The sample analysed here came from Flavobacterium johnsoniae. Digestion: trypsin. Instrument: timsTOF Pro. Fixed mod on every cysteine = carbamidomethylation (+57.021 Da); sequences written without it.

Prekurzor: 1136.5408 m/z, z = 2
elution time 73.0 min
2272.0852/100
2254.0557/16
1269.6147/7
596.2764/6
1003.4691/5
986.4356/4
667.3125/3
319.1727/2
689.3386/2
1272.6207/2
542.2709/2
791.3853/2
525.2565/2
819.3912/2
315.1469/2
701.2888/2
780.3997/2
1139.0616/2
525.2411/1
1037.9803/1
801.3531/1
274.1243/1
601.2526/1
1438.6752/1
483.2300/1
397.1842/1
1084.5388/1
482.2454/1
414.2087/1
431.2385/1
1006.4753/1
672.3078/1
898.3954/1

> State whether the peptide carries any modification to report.
No, none.

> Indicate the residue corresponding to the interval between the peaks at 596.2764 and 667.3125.
The match is alanine (A): gap 71.0361, residue mass 71.0371.

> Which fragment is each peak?
y3 319.17, y5 596.28, y6 667.31, y7 780.40, y11 1269.61, b2 315.15, b3 414.21, b4 542.27, b5 689.34, b8 1003.47, b3-NH3 397.18, b4-NH3 525.24, b5-NH3 672.31, b6-NH3 801.35, b8-NH3 986.44, precursor 2272.09

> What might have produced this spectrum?
QWVQFENAPQTYLANYSGR (confident, 99%)

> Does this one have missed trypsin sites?
Missed sites: 0.